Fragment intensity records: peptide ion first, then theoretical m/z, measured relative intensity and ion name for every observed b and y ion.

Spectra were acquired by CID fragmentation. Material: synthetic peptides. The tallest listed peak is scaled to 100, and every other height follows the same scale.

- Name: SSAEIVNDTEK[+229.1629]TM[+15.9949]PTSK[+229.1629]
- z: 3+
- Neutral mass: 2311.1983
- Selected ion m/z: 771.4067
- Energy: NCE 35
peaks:
	331.208 | 4 = y4^2+
	375.151 | 3 = b4
	376.276 | 7 = y1
	404.725 | 4 = y5^2+
	455.249 | 2 = y6^2+
	463.308 | 5 = y2
	488.235 | 4 = b5
	564.355 | 3 = y3
	587.304 | 8 = b6
	633.878 | 12 = y7^2+
	661.408 | 100 = y4
	698.400 | 7 = y8^2+
	701.346 | 9 = b7
	702.364 | 19 = b11^2+
	748.923 | 5 = y9^2+
	752.888 | 43 = b12^2+
	806.437 | 9 = y10^2+
	808.444 | 30 = y5
	816.373 | 4 = b8
	826.406 | 62 = b13^2+
	863.458 | 16 = y11^2+
	909.491 | 7 = y6
	912.992 | 12 = y12^2+
	917.421 | 3 = b9
	925.456 | 2 = b15^2+
	968.972 | 1 = b16^2+
	969.535 | 5 = y13^2+
	1034.056 | 6 = y14^2+
	1046.464 | 3 = b10
	1069.574 | 3 = y15^2+
	1403.722 | 2 = b11
	1504.769 | 1 = b12
	1651.805 | 2 = b13
END

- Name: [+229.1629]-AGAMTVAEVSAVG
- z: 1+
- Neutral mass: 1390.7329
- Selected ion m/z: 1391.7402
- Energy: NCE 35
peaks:
	429.266 | 3 = b3
	560.306 | 6 = b4
	661.354 | 13 = b5
	760.422 | 25 = b6
	831.460 | 21 = b7
	832.441 | 1 = y9
	960.502 | 62 = b8
	1059.571 | 70 = b9
	1146.603 | 34 = b10
	1217.640 | 28 = b11
	1316.708 | 100 = b12
END

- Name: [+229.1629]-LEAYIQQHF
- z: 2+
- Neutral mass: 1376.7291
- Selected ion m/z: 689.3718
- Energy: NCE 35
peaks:
	303.145 | 29 = y2
	343.254 | 5 = b1
	431.204 | 4 = y3
	472.297 | 10 = b2
	543.334 | 13 = b3
	559.262 | 4 = y4
	606.832 | 59 = b8^2+
	672.346 | 12 = y5
	706.397 | 38 = b4
	819.481 | 47 = b5
	835.410 | 2 = y6
	906.447 | 6 = y7
	947.540 | 53 = b6
	1035.489 | 4 = y8
	1075.599 | 100 = b7
END

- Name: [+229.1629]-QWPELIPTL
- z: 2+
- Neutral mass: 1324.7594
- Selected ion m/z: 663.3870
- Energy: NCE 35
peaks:
	233.150 | 2 = y2
	330.202 | 56 = y3
	443.286 | 3 = y4
	544.308 | 1 = b2
	641.361 | 2 = b3
	782.466 | 1 = y7
	883.488 | 5 = b5
	996.572 | 100 = b6
END

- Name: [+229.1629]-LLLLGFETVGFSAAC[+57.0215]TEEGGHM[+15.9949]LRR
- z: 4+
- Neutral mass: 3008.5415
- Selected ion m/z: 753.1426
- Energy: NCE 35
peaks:
	444.304 | 5 = y3
	456.338 | 1 = b2
	550.767 | 2 = y9^2+
	569.422 | 4 = b3
	579.931 | 1 = y15^3+
	591.340 | 1 = y4
	598.939 | 27 = y16^3+
	601.291 | 1 = y10^2+
	631.961 | 3 = y17^3+
	665.644 | 5 = y18^3+
	681.306 | 4 = y11^2+
	682.506 | 11 = b4
	708.658 | 4 = y19^3+
	716.825 | 14 = y12^2+
	728.398 | 3 = y5
	739.528 | 12 = b5
	776.688 | 1 = y21^3+
	795.859 | 19 = y14^2+
	869.393 | 26 = y15^2+
	886.596 | 6 = b6
	897.904 | 100 = y16^2+
	945.817 | 1 = b24^3+
	947.438 | 13 = y17^2+
	997.962 | 12 = y18^2+
	1015.639 | 4 = b7
	1062.484 | 4 = y19^2+
	1116.687 | 2 = b8
	1272.776 | 1 = b10
END

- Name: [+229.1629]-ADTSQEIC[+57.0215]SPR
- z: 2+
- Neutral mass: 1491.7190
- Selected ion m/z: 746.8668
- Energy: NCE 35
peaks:
	272.172 | 19 = y2
	301.207 | 2 = b1
	316.663 | 3 = y5^2+
	359.204 | 11 = y3
	381.184 | 2 = y6^2+
	416.234 | 5 = b2
	445.213 | 3 = y7^2+
	488.729 | 5 = y8^2+
	517.282 | 4 = b3
	519.234 | 19 = y4
	539.253 | 3 = y9^2+
	604.314 | 15 = b4
	632.318 | 91 = y5
	732.373 | 70 = b5
	761.361 | 16 = y6
	861.415 | 100 = b6
	889.420 | 16 = y7
	974.499 | 46 = b7
	976.452 | 3 = y8
	1077.499 | 3 = y9
	1134.530 | 21 = b8
	1192.526 | 1 = y10
	1221.562 | 30 = b9
	1318.615 | 14 = b10
END

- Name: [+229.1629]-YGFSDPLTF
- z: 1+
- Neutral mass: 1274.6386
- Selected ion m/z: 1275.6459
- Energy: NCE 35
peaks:
	393.234 | 2 = b1
	450.255 | 3 = b2
	597.323 | 7 = b3
	684.355 | 8 = b4
	799.382 | 100 = b5
	896.435 | 2 = b6
	1009.519 | 13 = b7
	1110.567 | 19 = b8
END

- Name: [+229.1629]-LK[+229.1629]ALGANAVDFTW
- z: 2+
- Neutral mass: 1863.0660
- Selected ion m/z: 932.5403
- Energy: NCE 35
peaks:
	306.145 | 1 = y2
	343.254 | 1 = b1
	506.850 | 4 = b6^2+
	563.871 | 13 = b7^2+
	599.390 | 22 = b8^2+
	648.924 | 28 = b9^2+
	667.309 | 2 = y5
	700.512 | 6 = b2
	706.437 | 100 = b10^2+
	738.346 | 3 = y6
	761.417 | 2 = y12^2+
	771.549 | 8 = b3
	779.971 | 67 = b11^2+
	830.495 | 62 = b12^2+
	852.389 | 3 = y7
	884.633 | 11 = b4
	923.426 | 4 = y8
	941.655 | 2 = b5
	1012.692 | 5 = b6
	1093.531 | 1 = y10
	1126.735 | 6 = b7
	1164.568 | 1 = y11
	1197.772 | 8 = b8
	1296.840 | 9 = b9
	1411.867 | 4 = b10
	1521.826 | 2 = y12
	1558.936 | 2 = b11
END